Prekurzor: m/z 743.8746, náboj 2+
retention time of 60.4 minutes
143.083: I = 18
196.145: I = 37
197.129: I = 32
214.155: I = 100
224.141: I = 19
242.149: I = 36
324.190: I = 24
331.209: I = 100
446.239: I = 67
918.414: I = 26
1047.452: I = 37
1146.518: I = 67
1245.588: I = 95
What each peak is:
- y3 +GVR, 331.209
- y4 +N[Deamidated], 446.239
- y8, 918.414
- y9 +E, 1047.452
- y10 +V, 1146.518
- y11 +V, 1245.588
- b2 +QI, 242.149
- b2-H2O, 224.141
- b3-NH3, 324.190
- a2, 214.155
Top candidate: QIVVEDELDN[Deamidated]GVR
Probability: 0.99
Elemental formula: C62H103N17O25
Matched intensity: 87%
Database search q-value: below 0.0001
From protein: 3-dehydroquinate synthase (aroB, Q8DUW2)
Organism: Streptococcus mutans
Measured neutral mass: 1485.735 Da

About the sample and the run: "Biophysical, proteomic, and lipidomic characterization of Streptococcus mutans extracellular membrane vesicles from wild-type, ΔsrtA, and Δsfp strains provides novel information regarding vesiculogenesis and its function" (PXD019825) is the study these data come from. This one is from Streptococcus mutans serotype C. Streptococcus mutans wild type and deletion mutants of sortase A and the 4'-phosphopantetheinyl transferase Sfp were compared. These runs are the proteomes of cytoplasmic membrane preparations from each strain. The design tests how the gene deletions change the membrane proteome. Bligh and Dyer protein extraction, trypsin/Lys-C digestion, nanoLC on C18 with a 260 min gradient, Q Exactive HF Orbitrap, label-free, data-dependent acquisition. Recorded for this sample: material: cytoplasmic membrane; medium: Terleckyj defined medium; genotype: sfp deletion. Digestion protease: trypsin. Run on Q Exactive HF.